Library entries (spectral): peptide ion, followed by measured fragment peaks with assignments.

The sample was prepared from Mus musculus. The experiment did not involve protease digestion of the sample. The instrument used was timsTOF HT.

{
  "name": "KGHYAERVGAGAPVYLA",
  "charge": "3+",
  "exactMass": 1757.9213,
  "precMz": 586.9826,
  "data": [[277.156, 1.4, "internal YL"], [366.191, 1.3], [366.203, 1.6, "y(3)"], [399.876, 1.3], [399.886, 3.3], [400.546, 1.3], [415.937, 1.1], [421.714, 1.1, "b(7)++"], [432.247, 1.6], [432.559, 1.0], [482.233, 1.3], [486.251, 1.9, "b(4)"], [496.559, 1.4], [505.721, 2.0], [506.750, 1.1], [507.254, 1.1], [519.616, 1.3], [526.767, 1.1, "b(10)-NH3++"], [535.770, 1.2], [562.312, 1.0], [562.327, 1.8, "y(5)"], [563.797, 1.7, "b(11)++"], [585.312, 2.6], [599.310, 32.0, "b(12)++"], [600.801, 1.4], [604.813, 2.1], [616.535, 1.5], [625.853, 1.3], [633.325, 3.9], [633.336, 1.0], [639.329, 1.1, "b(13)-NH3++"], [647.838, 13.1, "b(13)++"], [659.639, 1.6], [661.852, 1.0], [671.834, 1.4], [680.842, 2.4], [683.362, 1.7], [683.374, 14.2], [683.390, 1.0], [688.367, 1.3, "b(14)-H2O++"], [689.364, 1.6], [697.372, 100.0, "b(14)++"], [697.394, 2.0], [697.406, 1.6], [697.860, 1.4], [715.856, 1.4], [743.890, 1.0], [748.900, 1.0], [761.885, 1.1], [764.904, 15.0], [765.385, 1.5], [765.430, 1.2], [769.901, 1.5, "b(15)-H2O++"], [770.891, 1.3], [778.905, 91.4, "b(15)++"], [809.429, 1.0], [835.444, 1.9, "b(16)++"], [835.456, 1.2], [835.943, 6.2], [909.490, 1.1], [1042.518, 1.0], [1069.524, 1.7], [1197.611, 2.4, "b(12)"], [1198.614, 3.3, "b(12) iso1"]]
}
Estimated confidence: 99%